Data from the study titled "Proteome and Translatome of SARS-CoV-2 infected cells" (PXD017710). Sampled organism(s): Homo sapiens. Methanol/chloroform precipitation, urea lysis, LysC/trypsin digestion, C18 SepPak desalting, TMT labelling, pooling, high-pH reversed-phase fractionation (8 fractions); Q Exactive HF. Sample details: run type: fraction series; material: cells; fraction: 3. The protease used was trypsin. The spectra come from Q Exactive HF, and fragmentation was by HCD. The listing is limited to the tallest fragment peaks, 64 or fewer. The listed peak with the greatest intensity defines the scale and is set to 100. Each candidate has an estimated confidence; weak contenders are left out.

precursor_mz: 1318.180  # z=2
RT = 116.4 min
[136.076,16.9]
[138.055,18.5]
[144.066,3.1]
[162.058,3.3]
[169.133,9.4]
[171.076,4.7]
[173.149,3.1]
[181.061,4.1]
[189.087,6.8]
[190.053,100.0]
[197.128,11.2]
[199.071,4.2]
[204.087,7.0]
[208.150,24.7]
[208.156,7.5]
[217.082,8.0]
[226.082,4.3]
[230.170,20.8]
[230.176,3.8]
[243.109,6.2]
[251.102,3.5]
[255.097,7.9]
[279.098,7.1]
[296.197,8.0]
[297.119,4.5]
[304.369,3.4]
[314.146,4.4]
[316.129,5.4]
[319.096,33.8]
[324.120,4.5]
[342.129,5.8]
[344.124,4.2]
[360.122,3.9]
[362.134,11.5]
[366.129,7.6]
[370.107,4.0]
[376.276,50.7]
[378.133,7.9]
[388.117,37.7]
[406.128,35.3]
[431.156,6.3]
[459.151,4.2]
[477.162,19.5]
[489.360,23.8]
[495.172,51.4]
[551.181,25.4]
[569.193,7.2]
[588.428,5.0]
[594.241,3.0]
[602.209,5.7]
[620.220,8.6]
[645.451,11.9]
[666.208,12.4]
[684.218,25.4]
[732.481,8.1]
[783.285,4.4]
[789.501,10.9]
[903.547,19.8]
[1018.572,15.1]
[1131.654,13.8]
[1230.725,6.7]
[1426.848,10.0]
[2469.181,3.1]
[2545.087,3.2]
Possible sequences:
1. (ac)-M(ox)ESYDVIANQPVVIDNGSGVIK(tmt) - near certain, 99%
Modifications: acetylation on the N-terminus, oxidation on M1 and a TMT 6/10/11-plex tag on K22
Formula: C112[13C]4H188N27[15N]O39S
Calculated mass: 2634.3414 Da
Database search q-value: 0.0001
Source protein: Alpha-centractin (ACTR1A, P61163)
Protein positions: 1-22
Neutral mass: 2634.345 Da
Interpreted peaks:
  376.28 y1
  489.36 y2
  588.43 y3
  645.45 y4
  732.48 y5
  789.50 y6
  903.55 y7
  1018.57 y8
  1131.65 y9
  1230.73 y10
  1426.85 y12
  190.05 b1
  319.10 b2
  406.13 b3
  569.19 b4
  684.22 b5
  783.29 b6
  255.10 b2-CH4SO
  342.13 b3-CH4SO
  388.12 b3-H2O
  551.18 b4-H2O
  620.22 b5-CH4SO
  666.21 b5-H2O
  162.06 a1
  378.13 a3
  169.13 internal PV-CO
  189.09 internal ES-CO
  197.13 internal PV
  199.07 internal ES-H2O
  217.08 internal ES
  243.11 internal NQ
  251.10 internal SY
  279.10 internal YD
  296.20 internal PVV
  314.15 internal ANQ
  366.13 internal SYD
  495.17 internal ESYD
  136.08 Imm-Y
  230.17 intact tag